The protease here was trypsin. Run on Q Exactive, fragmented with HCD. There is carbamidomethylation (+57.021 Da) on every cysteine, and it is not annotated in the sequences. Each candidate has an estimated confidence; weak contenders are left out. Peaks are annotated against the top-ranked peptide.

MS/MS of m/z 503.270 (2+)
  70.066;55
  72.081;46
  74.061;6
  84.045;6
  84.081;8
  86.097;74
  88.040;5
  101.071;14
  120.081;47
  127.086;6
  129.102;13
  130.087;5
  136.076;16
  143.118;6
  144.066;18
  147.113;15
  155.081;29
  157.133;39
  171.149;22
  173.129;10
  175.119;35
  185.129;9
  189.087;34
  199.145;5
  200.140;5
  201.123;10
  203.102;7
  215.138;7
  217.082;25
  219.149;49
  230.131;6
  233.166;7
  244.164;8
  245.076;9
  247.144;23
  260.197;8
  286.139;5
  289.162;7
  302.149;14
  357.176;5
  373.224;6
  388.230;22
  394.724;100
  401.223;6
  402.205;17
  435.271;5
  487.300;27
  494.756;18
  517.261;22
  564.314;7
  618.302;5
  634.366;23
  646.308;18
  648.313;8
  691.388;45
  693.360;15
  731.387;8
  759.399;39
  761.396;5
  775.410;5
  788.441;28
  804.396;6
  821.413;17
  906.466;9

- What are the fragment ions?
  m/z 175.119: y1
m/z 435.271: y3
m/z 564.314: y4
m/z 693.360: y5
m/z 821.413: y6
m/z 185.129: b2
m/z 804.396: y6-NH3
m/z 402.205: y6-H2O^2
m/z 157.133: a2
m/z 494.756: precursor-NH3^2
m/z 84.045: immonium E-H2O
m/z 86.097: immonium L/I
m/z 101.071: immonium Q
m/z 120.081: immonium F

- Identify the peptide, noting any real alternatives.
  AIQEEFIR 0.85